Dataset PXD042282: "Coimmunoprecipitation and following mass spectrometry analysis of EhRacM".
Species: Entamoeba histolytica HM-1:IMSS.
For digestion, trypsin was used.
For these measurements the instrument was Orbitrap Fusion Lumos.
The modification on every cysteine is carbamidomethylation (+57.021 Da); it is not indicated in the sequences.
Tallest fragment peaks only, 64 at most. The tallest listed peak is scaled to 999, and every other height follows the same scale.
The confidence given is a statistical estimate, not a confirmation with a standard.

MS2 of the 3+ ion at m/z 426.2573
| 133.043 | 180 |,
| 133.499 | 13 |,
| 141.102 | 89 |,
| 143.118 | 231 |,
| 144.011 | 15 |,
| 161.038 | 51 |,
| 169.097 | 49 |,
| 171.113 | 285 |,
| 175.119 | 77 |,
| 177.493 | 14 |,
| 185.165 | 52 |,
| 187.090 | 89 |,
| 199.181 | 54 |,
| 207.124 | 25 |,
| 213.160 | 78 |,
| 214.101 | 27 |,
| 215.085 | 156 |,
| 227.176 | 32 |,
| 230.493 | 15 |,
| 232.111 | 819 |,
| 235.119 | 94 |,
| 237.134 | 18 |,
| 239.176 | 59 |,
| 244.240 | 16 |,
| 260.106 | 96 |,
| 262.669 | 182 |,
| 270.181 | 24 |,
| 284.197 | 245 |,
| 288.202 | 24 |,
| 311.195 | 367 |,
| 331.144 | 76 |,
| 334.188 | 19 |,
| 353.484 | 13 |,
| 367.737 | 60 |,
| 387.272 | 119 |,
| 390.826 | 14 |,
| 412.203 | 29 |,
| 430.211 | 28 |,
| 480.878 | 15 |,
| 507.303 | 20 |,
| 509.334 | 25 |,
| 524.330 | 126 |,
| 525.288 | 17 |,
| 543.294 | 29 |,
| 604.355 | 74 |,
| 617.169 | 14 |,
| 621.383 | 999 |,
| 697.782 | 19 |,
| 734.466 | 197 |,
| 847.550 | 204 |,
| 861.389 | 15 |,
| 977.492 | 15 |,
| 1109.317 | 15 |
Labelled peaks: [(175.119, "y1"), (288.202, "y2"), (387.272, "y3"), (524.330, "y4"), (262.669, "y4++"), (621.383, "y5"), (311.195, "y5++"), (734.466, "y6"), (367.737, "y6++"), (847.550, "y7"), (509.334, "y9++"), (260.106, "b2"), (331.144, "b3"), (430.211, "b4"), (543.294, "b5"), (507.303, "y4-NH3"), (604.355, "y5-NH3"), (412.203, "b4-H2O"), (525.288, "b5-H2O"), (133.043, "a1"), (232.111, "a2"), (143.118, "internal-VA-CO"), (171.113, "internal-VA"), (185.165, "internal-VL-CO"), (199.181, "internal-LL-CO"), (207.124, "internal-PH-CO"), (213.160, "internal-VL"), (227.176, "internal-LL"), (235.119, "internal-PH"), (237.134, "internal-HV"), (270.181, "internal-VAV"), (284.197, "internal-AVL"), (334.188, "internal-PHV")]
Proposed peptide: CVAVLLPHVIR
Assignment confidence: 0.99
Modifications: only the fixed ones
Formula: C58H101N17O13S
Precursor error: +1.2 ppm
Backbone bonds with an ion: 9 of 10
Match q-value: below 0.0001
Neutral mass: 1275.750 Da